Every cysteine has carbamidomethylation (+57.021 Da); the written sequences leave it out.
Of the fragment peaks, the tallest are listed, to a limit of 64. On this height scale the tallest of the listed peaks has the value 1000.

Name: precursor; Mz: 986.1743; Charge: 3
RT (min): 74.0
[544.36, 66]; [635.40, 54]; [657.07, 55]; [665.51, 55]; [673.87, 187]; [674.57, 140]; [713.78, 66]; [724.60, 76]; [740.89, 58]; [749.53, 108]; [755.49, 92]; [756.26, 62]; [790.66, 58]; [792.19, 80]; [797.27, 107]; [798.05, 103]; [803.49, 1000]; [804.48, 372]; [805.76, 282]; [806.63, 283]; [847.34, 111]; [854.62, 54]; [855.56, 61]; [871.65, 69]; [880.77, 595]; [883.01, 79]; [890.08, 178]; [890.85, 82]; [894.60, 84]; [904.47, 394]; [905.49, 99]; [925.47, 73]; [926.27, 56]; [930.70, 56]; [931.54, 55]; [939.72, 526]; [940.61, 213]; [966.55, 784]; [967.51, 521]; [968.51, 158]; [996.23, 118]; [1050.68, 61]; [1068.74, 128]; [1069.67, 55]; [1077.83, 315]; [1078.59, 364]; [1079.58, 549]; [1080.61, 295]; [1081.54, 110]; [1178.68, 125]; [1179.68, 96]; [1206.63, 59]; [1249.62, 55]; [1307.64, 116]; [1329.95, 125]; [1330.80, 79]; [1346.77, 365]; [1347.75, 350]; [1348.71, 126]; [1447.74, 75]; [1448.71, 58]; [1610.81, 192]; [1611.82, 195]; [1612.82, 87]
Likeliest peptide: IANPGGGEARETFFYPAVLYPVTAEMR [0.90]
Calculated monoisotopic mass: 2955.4589 Da; Precursor error: +14.2 ppm; Bonds covered: 8 of 26; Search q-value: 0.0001; Observed mass: 2955.501 Da
Peak labels: 673.87 y12++; 724.60 b14++; 755.49 y13++; 803.49 y7; 804.48 y7 iso1; 805.76 b15++; 890.08 b17++; 930.70 b18-H2O++; 939.72 b18++; 966.55 y8; 967.51 y8 iso1; 996.23 b19++; 1068.74 b20-H2O++; 1077.83 b20++; 1079.58 y9; 1080.61 y9 iso1; 1178.68 y10; 1179.68 y10 iso1; 1249.62 y11; 1329.95 y24++; 1346.77 y12; 1347.75 y12 iso1; 1447.74 b14; 1448.71 b14 iso1; 1610.81 b15; 1611.82 b15 iso1

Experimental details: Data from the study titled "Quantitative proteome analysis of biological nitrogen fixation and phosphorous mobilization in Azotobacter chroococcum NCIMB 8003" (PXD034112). Recorded for this sample: organism: Azotobacter chroococcum; strain: NCIMB 8003; material: cells. The peptides result from digestion with trypsin. Fragmentation was carried out by CID, with Orbitrap Fusion as the instrument. Fragment masses are of low resolution, good to about 0.5 m/z.